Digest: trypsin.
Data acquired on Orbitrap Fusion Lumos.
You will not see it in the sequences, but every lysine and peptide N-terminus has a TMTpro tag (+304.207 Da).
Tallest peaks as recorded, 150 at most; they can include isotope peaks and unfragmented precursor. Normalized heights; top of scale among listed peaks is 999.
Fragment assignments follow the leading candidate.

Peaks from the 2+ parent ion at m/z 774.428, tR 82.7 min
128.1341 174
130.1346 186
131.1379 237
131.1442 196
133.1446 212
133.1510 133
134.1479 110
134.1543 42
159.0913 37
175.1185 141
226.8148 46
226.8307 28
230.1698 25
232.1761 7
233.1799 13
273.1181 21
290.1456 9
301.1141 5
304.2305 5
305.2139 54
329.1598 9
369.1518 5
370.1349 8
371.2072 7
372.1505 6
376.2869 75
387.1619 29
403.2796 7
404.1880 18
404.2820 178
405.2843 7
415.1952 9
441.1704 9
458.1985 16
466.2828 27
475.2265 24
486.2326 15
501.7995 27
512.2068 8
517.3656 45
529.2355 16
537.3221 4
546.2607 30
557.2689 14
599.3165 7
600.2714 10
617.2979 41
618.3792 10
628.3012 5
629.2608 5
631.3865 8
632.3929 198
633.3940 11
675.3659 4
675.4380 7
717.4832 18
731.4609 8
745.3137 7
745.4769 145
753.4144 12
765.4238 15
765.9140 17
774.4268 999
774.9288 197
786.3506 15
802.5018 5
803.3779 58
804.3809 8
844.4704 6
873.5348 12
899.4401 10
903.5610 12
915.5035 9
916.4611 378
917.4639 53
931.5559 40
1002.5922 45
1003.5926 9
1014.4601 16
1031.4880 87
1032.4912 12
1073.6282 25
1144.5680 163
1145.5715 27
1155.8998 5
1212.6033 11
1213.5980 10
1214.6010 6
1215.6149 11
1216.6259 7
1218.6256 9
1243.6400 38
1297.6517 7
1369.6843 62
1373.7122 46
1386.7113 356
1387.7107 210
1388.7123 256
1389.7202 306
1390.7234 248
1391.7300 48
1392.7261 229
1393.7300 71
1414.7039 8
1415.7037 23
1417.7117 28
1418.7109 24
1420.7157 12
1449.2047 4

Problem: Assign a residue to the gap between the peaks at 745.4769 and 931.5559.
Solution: The gap comes to 186.0790. The residue that fits is tryptophan (W), residue mass 186.0793.

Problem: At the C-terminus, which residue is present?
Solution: Arginine, i.e. R.

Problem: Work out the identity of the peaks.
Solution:
- y1 +R, 175.1185
- y2 +D, 290.1456
- y3 +N, 404.1880
- y4 +A, 475.2265
- y5 +A, 546.2607
- y6 +A, 617.2979
- y7 +W, 803.3779
- y8 +I, 916.4611
- y9 +D, 1031.4880
- y10 +I, 1144.5680
- b1 +V, 404.2820
- b2 +I, 517.3656
- b3 +D, 632.3929
- b4 +I, 745.4769
- b5 +W, 931.5559
- b6 +A, 1002.5922
- b7 +A, 1073.6282
- y2-NH3, 273.1181
- y3-NH3, 387.1619
- y4-NH3, 458.1985
- y5-NH3, 529.2355
- y6-NH3, 600.2714
- y7-NH3, 786.3506
- y8-NH3, 899.4401
- y9-NH3, 1014.4601
- a1, 376.2869
- a4, 717.4832
- a5, 903.5610
- prec-H2O^2, 765.4238
- prec-NH3^2, 765.9140
- prec^2, 774.4268
- AND internal, 301.1141
- WAA internal, 329.1598
- IWA internal, 371.2072
- AAND internal, 372.1505
- DIW internal, 415.1952
- DIWA internal, 486.2326
- imm W, 159.0913
- cleaved tag, 305.2139
- reporter ion, 128.1341
- reporter ion, 130.1346
- reporter ion, 131.1379
- reporter ion, 131.1442
- reporter ion, 133.1446
- reporter ion, 133.1510
- reporter ion, 134.1479
- reporter ion, 134.1543
- b1+i, 405.2843
- b3+i, 633.3940
- prec^2+i, 774.9288
- y7+i, 804.3809
- y8+i, 917.4639
- b6+i, 1003.5926
- y9+i, 1032.4912
- y10+i, 1145.5715

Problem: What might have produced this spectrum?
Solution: VIDIWAAANDR [high, 99%]